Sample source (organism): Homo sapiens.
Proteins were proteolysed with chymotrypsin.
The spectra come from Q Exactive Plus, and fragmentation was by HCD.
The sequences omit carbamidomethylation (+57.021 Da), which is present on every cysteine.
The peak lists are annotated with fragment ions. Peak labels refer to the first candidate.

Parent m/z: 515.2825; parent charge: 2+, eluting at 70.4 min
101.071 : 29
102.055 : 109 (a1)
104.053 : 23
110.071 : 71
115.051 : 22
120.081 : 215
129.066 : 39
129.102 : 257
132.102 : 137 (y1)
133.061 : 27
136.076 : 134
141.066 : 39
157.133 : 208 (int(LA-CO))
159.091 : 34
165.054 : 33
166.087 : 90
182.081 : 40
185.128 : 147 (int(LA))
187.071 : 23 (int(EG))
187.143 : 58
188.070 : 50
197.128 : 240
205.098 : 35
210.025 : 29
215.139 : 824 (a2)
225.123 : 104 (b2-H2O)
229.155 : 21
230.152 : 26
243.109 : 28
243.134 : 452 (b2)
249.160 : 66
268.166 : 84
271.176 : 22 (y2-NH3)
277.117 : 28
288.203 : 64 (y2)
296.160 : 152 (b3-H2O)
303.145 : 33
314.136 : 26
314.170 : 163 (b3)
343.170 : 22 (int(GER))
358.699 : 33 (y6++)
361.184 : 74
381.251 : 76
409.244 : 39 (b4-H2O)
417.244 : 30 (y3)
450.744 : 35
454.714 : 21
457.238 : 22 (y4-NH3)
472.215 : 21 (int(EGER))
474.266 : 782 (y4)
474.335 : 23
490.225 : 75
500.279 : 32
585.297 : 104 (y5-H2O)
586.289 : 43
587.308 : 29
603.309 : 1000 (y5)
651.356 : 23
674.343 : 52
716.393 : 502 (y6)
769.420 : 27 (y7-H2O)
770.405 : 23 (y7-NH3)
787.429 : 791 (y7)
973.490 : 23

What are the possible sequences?
ELALEGERL [0.99]